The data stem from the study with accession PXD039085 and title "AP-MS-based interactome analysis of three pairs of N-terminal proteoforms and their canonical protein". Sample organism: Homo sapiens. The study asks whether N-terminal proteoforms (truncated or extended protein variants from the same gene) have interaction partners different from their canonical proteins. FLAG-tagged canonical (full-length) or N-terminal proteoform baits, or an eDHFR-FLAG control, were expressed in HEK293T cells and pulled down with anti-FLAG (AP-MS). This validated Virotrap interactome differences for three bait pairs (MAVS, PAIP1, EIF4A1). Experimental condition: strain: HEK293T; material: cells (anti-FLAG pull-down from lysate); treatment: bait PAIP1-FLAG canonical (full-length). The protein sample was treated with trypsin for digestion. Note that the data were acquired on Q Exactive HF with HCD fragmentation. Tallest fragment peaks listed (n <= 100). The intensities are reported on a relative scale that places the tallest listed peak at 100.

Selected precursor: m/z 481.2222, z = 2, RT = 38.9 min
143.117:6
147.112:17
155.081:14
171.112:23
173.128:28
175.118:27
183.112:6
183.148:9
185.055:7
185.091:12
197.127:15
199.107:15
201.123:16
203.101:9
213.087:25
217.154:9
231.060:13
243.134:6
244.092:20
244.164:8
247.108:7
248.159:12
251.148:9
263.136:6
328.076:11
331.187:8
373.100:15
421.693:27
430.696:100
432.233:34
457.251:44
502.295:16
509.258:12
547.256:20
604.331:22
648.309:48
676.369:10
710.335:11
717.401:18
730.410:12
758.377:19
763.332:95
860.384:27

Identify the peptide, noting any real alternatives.
TPDTDWAR
Probability: 0.99

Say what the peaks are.
171.112 (a2) | 175.118 (y1) | 185.091 (int. PD-CO) | 199.107 (b2) | 213.087 (int. PD) | 421.693 (y7-H2O²⁺) | 430.696 (y7²⁺) | 432.233 (y3) | 547.256 (y4) | 648.309 (y5) | 763.332 (y6) | 860.384 (y7)

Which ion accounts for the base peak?
The peak at m/z 430.696 comes from y7²⁺, that is, the last 7 residues (PDTDWAR), charge 2+.

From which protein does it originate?
ATP-citrate synthase (ACLY, P53396), residues 35 to 42.

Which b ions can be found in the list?
b2.